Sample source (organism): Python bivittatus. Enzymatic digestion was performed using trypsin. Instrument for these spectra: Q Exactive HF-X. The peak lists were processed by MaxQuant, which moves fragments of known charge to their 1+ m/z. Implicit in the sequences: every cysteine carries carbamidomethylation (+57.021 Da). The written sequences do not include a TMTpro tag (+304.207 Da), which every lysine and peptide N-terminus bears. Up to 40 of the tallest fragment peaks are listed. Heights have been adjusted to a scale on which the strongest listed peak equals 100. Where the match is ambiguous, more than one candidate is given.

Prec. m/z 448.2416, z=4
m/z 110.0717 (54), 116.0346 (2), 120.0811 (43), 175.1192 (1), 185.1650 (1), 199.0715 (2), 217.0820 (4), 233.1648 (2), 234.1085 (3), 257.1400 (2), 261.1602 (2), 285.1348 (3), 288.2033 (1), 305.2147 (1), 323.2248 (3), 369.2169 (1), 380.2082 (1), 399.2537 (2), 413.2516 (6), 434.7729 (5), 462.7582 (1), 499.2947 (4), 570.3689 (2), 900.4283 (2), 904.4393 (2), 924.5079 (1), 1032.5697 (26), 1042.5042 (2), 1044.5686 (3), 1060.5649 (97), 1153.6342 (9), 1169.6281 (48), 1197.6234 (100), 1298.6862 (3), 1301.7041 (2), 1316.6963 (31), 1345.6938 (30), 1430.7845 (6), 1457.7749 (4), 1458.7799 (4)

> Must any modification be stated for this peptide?
No, none to report.

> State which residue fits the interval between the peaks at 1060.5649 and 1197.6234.
For a gap of 137.0585, the match is histidine (H), with residue mass 137.0589.

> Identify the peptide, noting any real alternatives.
FREWHHFLVTN - 95%

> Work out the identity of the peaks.
  234.11 y2
  369.22 b3^2
  1060.56 b5
  1197.62 b6
  1457.77 b8
  116.03 y1-NH3
  217.08 y2-NH3
  1032.57 a5
  1169.63 a6
  233.16 int. FL-CO
  257.14 int. HF-CO
  261.16 int. FL
  285.13 int. HF
  110.07 imm H
  120.08 imm F
  305.21 intact tag
  1458.78 b8+i

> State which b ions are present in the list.
b3, b5, b6 and b8.

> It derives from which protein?
Phosphatidylethanolamine-binding protein 1 (PEBP1, A0A9F2RBR8), residues 36 to 46.